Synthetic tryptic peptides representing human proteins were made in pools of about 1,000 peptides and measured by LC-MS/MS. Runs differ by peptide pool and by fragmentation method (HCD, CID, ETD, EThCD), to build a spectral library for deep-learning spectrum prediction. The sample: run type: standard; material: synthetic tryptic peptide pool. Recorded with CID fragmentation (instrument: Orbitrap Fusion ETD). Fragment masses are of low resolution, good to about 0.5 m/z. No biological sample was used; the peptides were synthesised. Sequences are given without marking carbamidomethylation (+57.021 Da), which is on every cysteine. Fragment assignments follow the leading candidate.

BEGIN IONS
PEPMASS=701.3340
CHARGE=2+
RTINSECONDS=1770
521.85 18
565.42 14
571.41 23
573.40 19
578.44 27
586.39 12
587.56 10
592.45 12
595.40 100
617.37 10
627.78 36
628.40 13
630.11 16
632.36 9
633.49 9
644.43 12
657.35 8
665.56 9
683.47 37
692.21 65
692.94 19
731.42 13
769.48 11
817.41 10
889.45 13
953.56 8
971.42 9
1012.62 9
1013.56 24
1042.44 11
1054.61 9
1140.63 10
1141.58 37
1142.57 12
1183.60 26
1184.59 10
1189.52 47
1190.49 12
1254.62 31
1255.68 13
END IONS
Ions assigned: 1189.52 is y10, 595.40 is y10++, 953.56 is b8, 1054.61 is b9 +T, 1183.60 is b10 +E, 592.45 is b10++, 1254.62 is b11 +A, 627.78 is b11++, 692.21 is parent-H2O++, 1184.59 is b10 iso1, 1190.49 is y10 iso1, 1255.68 is b11 iso1
Candidates, best first:
1) LVPVHYDETEAE | 99%
Modified residues: none
Explained intensity: 47%
Bonds covered: 5 of 11